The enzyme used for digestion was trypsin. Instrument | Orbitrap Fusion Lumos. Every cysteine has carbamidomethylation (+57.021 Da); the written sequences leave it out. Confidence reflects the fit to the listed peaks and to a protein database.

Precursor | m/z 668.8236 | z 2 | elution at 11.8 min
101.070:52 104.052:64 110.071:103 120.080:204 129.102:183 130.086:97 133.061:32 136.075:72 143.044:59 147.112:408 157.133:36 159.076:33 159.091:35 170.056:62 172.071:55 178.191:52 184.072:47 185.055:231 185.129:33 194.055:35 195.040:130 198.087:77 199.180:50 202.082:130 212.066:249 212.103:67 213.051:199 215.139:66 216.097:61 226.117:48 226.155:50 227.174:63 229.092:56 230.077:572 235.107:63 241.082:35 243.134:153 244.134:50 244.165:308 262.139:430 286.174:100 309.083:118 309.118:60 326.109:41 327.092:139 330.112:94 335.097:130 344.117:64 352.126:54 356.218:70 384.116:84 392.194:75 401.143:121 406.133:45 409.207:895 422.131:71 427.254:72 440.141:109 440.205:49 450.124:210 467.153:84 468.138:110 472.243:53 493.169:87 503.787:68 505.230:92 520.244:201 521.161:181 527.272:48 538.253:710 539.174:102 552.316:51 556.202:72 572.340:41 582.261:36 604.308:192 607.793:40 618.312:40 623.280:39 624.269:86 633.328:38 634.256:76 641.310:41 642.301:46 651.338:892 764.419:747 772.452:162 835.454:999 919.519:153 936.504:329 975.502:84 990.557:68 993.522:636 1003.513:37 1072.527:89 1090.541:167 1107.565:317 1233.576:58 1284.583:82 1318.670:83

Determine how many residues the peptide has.
12 residues.

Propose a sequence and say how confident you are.
DNNGTALLEFDK
Probability correct: 99%

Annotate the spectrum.
147.11: y1, 262.14: y2, 409.21: y3, 538.25: y4, 651.34: y5, 764.42: y6, 835.45: y7, 936.50: y8, 993.52: y9, 1107.57: y10, 230.08: b2, 344.12: b3, 401.14: b4, 129.10: y1-H2O, 130.09: y1-NH3, 520.24: y4-H2O, 633.33: y5-H2O, 1090.54: y10-NH3, 212.07: b2-H2O, 213.05: b2-NH3, 326.11: b3-H2O, 327.09: b3-NH3, 384.12: b4-NH3, 556.20: b6-NH3, 202.08: a2, 157.13: internal-AL-CO, 159.08: internal-GT, 172.07: internal-NG, 185.13: internal-AL, 199.18: internal-LL-CO, 215.14: internal-LE-CO, 227.17: internal-LL, 229.09: internal-NN, 243.13: internal-LE, 286.17: internal-TAL, 356.22: internal-LLE, 427.25: internal-ALLE, 505.23: internal-LEFD, 120.08: Imm-F